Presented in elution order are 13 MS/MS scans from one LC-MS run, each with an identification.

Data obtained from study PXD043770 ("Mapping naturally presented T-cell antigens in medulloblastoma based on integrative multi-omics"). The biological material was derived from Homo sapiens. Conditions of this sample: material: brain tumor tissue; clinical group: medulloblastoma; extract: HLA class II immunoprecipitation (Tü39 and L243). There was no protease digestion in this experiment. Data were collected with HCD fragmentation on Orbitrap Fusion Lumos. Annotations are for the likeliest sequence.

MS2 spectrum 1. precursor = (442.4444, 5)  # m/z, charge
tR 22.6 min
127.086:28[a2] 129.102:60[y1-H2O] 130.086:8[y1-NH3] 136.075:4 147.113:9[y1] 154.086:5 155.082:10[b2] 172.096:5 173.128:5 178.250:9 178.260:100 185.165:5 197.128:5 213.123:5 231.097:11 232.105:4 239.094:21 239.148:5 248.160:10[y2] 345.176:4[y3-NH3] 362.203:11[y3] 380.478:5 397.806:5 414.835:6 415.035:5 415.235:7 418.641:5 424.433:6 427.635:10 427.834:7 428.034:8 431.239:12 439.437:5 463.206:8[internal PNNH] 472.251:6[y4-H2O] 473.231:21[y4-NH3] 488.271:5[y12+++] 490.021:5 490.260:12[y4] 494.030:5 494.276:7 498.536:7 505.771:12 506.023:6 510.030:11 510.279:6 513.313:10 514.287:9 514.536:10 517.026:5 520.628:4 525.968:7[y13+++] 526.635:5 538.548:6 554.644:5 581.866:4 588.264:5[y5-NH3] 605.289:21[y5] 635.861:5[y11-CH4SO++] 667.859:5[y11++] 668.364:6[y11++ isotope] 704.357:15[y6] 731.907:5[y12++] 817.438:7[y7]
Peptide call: GPNNHLLKNM[Oxidation]KKIVDQNTK (confidence 0.99)

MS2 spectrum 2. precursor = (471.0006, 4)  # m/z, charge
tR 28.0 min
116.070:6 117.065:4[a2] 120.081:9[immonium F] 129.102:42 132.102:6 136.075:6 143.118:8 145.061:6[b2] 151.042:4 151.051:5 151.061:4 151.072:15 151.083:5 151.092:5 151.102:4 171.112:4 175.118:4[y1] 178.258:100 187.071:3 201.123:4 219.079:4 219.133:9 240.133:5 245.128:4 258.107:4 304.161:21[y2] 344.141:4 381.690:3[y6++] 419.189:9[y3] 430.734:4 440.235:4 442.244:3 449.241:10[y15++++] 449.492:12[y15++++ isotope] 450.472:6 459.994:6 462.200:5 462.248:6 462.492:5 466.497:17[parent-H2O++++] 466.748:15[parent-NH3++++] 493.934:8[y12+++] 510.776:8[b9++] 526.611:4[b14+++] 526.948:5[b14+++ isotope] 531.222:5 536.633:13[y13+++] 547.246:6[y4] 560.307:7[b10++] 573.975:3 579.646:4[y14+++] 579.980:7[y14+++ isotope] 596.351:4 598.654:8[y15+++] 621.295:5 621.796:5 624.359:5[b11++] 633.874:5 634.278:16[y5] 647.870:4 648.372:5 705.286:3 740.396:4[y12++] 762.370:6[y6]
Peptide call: SGEKTFRTLVKSQDER (confidence 0.99)

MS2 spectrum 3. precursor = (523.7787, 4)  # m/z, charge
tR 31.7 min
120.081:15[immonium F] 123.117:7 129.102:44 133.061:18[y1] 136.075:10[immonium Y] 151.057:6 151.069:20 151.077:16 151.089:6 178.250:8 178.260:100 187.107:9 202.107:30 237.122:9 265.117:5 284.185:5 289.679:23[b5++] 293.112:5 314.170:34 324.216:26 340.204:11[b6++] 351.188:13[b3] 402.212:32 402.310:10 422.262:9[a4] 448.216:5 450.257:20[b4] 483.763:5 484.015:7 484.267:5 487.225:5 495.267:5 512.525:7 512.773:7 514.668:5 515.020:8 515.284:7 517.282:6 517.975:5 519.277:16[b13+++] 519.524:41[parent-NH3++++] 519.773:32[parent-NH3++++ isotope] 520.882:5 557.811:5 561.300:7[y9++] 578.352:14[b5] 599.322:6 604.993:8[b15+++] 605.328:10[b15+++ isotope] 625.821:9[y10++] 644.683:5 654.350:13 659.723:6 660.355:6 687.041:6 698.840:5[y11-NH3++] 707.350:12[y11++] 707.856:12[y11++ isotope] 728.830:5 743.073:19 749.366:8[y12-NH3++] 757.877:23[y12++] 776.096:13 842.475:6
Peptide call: GRHVKTYEVSLREKEFN (confidence 0.99)

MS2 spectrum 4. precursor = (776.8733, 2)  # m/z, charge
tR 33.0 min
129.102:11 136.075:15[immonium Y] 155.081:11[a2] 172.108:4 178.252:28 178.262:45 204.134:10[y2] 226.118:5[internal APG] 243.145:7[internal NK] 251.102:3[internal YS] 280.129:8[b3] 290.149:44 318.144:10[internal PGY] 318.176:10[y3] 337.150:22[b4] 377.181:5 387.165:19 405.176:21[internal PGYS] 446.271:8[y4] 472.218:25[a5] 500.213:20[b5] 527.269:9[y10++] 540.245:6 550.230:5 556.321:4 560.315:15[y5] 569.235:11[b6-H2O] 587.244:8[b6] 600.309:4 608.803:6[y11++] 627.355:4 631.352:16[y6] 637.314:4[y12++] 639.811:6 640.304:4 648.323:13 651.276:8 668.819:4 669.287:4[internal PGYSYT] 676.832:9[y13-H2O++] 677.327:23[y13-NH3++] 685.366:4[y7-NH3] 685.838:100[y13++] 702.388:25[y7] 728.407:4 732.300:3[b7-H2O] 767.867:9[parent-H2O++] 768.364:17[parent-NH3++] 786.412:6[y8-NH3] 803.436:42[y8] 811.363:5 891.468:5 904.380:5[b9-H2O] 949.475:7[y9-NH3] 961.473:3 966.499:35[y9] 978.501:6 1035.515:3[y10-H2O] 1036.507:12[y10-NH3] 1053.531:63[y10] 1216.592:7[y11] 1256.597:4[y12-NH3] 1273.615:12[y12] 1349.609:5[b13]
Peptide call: [Gln->pyro-Glu]-QAPGYSYTAANKNKG (confidence 0.99)

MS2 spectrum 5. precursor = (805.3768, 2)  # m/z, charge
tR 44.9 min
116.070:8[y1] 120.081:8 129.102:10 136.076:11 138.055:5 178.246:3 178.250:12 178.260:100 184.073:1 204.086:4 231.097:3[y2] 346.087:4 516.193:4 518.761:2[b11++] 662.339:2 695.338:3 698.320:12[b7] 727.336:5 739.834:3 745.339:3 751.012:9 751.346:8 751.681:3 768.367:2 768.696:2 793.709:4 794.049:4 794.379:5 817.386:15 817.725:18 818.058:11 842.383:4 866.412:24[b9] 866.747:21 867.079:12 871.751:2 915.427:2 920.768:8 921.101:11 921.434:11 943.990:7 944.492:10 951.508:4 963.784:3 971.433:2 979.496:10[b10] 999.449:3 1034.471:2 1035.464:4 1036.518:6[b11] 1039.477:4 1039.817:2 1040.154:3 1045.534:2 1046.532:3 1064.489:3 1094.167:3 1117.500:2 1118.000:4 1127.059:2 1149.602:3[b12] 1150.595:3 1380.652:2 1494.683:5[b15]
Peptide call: GAPRNSDPALGLDDDP (confidence 0.90)

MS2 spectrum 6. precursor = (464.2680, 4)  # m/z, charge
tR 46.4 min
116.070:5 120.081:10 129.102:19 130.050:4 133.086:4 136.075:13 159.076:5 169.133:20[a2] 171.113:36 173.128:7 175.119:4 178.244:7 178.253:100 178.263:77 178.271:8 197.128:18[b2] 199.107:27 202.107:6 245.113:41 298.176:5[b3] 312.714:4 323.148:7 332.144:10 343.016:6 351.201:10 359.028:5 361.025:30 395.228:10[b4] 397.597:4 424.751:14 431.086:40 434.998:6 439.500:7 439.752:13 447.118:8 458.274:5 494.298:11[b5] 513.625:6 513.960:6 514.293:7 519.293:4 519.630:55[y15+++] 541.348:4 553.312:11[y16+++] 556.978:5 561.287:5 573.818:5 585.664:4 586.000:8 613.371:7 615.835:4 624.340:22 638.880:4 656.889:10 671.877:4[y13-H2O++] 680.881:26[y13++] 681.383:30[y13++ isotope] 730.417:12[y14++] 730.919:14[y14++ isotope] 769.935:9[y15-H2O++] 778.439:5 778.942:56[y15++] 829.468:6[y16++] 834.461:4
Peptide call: PVTPVGAQKTALRISQST (confidence 0.90)

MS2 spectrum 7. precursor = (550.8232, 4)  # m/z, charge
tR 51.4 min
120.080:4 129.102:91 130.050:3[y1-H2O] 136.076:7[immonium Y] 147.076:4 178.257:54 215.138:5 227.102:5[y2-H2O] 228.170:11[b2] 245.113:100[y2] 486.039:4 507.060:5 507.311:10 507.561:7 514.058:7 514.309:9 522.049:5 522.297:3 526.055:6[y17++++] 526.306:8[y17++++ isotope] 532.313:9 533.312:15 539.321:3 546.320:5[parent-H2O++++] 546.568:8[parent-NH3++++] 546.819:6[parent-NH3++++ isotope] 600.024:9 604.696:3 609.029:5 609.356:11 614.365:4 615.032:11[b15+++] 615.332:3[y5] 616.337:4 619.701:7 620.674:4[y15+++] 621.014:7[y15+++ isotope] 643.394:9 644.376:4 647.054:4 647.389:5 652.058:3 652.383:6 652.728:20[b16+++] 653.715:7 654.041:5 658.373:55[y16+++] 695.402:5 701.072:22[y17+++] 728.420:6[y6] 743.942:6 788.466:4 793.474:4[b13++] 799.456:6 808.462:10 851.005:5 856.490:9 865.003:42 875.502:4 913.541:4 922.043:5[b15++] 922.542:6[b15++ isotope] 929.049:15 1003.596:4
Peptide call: VKLERLYLSKNQLKELPE (confidence 0.90)

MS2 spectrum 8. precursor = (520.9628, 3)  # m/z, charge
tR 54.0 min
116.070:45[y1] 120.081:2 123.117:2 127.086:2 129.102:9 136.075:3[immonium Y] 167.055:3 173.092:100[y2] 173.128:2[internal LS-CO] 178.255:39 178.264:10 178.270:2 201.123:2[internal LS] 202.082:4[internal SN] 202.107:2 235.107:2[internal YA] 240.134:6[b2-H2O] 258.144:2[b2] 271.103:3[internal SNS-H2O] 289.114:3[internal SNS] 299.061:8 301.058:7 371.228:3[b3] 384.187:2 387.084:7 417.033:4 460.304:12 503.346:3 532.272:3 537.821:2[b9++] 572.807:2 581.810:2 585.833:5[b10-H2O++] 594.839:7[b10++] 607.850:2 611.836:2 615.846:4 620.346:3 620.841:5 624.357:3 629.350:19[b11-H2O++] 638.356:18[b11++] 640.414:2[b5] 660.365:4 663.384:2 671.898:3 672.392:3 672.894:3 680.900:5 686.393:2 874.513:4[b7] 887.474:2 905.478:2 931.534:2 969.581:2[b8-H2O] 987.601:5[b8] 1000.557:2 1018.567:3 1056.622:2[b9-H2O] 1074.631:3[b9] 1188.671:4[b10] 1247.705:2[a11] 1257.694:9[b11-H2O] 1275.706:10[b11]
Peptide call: EKILRYALSNSIGP (confidence 0.99)

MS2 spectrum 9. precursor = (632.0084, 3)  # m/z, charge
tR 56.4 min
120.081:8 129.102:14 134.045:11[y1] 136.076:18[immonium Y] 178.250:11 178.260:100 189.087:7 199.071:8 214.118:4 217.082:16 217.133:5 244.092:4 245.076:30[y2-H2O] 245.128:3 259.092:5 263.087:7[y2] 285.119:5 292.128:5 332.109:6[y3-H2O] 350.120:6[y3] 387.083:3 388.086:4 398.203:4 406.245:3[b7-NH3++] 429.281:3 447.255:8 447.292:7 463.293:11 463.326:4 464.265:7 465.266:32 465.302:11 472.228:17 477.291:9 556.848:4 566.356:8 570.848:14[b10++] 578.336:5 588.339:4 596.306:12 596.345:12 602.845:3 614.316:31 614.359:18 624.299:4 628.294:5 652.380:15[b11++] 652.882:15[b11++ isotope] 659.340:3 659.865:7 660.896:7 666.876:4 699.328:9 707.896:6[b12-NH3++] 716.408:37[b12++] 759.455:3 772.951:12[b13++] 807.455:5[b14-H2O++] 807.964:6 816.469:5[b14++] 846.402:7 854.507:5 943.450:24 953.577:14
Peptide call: LPGRKYIVNVYQISED (confidence 0.90)

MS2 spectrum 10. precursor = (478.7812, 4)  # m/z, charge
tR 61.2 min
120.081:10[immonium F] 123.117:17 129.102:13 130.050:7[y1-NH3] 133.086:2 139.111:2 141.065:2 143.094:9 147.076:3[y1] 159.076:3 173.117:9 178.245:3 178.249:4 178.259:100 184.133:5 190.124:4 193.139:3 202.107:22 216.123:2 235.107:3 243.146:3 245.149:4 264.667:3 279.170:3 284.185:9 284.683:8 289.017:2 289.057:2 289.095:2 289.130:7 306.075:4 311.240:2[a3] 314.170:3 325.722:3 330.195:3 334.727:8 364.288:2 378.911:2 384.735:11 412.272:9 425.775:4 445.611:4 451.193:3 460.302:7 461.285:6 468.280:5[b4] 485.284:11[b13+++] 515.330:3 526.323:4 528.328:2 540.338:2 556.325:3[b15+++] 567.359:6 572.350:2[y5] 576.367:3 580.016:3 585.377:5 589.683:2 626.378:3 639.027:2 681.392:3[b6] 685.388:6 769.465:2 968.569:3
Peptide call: KPLEVNFAKALELRGVQ (confidence 0.90)

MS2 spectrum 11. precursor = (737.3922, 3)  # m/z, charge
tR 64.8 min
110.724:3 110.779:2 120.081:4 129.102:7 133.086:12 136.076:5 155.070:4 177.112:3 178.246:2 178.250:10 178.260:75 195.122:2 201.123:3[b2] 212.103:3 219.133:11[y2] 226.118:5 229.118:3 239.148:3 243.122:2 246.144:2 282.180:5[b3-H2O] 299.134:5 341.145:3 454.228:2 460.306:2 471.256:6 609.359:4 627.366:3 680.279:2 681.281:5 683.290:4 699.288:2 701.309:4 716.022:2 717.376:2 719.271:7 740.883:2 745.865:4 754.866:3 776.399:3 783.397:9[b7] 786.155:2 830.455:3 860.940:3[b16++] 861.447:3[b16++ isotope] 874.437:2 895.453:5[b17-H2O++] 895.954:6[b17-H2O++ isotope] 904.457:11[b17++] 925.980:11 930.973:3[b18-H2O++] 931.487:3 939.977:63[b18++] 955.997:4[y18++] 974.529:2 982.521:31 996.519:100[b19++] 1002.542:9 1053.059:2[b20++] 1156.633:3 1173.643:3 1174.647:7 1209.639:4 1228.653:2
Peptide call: ISVPDRDPASPLRMANSALIS (confidence 0.90)

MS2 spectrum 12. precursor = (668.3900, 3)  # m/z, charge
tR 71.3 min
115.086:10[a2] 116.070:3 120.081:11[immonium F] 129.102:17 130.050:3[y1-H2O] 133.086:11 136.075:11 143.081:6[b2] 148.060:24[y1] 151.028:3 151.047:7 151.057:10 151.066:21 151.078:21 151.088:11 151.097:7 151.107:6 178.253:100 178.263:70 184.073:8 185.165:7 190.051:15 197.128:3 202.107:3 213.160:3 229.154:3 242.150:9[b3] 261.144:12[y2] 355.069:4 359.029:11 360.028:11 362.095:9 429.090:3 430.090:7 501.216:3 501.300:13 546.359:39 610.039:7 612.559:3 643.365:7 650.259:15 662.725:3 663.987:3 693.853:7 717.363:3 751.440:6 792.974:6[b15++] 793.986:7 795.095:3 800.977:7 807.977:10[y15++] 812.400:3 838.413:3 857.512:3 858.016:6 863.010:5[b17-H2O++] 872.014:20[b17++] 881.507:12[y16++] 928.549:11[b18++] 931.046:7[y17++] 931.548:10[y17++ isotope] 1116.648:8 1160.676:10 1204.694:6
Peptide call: AAVFTKNLDKALKLASALE (confidence 0.90)

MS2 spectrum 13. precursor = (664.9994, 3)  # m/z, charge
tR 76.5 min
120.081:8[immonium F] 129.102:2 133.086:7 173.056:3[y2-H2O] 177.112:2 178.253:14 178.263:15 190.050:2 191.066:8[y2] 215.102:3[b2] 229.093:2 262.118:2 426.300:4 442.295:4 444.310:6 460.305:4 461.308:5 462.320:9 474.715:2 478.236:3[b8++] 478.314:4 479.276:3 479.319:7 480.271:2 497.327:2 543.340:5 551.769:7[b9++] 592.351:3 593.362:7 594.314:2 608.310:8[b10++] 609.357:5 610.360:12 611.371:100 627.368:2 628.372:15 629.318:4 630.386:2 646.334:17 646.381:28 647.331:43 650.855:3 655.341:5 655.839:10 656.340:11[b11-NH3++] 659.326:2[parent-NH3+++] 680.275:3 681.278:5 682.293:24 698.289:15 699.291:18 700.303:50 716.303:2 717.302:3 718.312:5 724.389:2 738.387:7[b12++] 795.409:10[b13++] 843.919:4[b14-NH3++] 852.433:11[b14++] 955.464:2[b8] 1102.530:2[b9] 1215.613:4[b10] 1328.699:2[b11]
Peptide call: VDDKVNFHFILFNNVDG (confidence 0.99)